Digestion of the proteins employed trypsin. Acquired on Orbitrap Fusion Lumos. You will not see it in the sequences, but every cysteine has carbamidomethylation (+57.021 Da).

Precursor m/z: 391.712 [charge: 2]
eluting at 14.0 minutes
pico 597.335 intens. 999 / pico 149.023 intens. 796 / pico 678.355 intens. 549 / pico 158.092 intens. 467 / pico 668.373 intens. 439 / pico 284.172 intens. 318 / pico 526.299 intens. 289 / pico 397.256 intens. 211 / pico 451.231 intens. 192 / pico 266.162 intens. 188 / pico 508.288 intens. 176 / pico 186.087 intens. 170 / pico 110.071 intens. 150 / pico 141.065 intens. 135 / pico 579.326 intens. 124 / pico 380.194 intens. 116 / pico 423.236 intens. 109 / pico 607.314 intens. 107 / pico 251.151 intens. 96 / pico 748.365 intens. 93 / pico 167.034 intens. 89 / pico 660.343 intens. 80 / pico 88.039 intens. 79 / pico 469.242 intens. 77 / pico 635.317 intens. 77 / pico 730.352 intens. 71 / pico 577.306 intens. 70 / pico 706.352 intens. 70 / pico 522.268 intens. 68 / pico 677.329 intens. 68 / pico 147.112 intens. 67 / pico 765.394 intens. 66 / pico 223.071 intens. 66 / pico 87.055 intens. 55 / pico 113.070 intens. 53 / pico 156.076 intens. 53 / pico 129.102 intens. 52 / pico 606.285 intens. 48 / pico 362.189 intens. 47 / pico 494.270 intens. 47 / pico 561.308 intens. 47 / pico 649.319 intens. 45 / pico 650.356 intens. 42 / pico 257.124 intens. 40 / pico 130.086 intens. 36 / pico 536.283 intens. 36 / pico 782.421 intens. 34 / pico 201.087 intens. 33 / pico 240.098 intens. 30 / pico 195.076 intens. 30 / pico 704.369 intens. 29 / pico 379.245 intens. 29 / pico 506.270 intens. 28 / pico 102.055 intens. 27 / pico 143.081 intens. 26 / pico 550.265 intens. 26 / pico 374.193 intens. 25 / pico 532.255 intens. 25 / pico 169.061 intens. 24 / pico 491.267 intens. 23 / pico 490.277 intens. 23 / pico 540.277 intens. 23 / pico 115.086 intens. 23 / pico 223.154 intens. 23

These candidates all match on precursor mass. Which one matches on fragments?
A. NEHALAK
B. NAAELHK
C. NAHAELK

Final answer: B, NAAELHK. b and y ion matches: 2 for A, 8 for B and 4 for C.

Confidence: 0.99
Peak labels: 87.055 (a1), 102.055 (imm. E), 110.071 (imm. H), 115.086 (internal AA-CO), 129.102 (y1-H2O), 130.086 (y1-NH3), 143.081 (internal AA), 147.112 (y1), 158.092 (a2), 169.061 (b2-NH3), 186.087 (b2), 201.087 (internal AE), 223.154 (internal LH-CO), 240.098 (b3-NH3), 251.151 (internal LH), 257.124 (b3), 266.162 (y2-H2O), 284.172 (y2), 379.245 (y3-H2O), 380.194 (internal ELH), 397.256 (y3), 451.231 (internal AELH), 508.288 (y4-H2O), 526.299 (y4), 579.326 (y5-H2O), 597.335 (y5), 650.356 (y6-H2O), 668.373 (y6), 782.421 (p)